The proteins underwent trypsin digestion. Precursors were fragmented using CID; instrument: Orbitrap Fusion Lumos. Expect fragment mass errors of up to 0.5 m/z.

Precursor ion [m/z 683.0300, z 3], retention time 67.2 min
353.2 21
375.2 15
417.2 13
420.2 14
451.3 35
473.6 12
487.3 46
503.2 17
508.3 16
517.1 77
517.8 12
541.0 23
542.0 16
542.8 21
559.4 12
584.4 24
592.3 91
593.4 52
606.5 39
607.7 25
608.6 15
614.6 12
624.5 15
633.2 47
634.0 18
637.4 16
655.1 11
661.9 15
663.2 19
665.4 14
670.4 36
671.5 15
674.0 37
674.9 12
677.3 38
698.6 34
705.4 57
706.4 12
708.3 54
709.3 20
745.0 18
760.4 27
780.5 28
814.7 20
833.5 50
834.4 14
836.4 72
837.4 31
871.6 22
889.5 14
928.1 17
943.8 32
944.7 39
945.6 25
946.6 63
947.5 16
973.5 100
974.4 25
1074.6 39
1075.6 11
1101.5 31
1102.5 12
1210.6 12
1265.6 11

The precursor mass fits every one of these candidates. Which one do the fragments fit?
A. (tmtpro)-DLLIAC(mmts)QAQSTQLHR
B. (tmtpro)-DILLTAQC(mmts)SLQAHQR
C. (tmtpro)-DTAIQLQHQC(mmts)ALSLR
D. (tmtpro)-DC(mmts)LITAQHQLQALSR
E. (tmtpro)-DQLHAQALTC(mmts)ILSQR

Choice C ((tmtpro)-DTAIQLQHQC(mmts)ALSLR).

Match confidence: high, 99%
Matched peaks:
375.2,y3
559.4,y5
708.3,y6
836.4,y7
973.5,y8
487.3,y8²⁺
1101.5,y9
814.7,y14²⁺
420.2,b1
592.3,b3
705.4,b4
833.5,b5
946.6,b6
1074.6,b7
606.5,b8²⁺
670.4,b9²⁺
745.0,b10²⁺
780.5,b11²⁺
503.2,b2-H2O
871.6,b13-H2O²⁺
928.1,b14-H2O²⁺
677.3,parent-H2O³⁺
706.4,b4 13C
709.3,y6 13C
834.4,b5 13C
837.4,y7 13C
947.5,b6 13C
974.4,y8 13C
1075.6,b7 13C
1102.5,y9 13C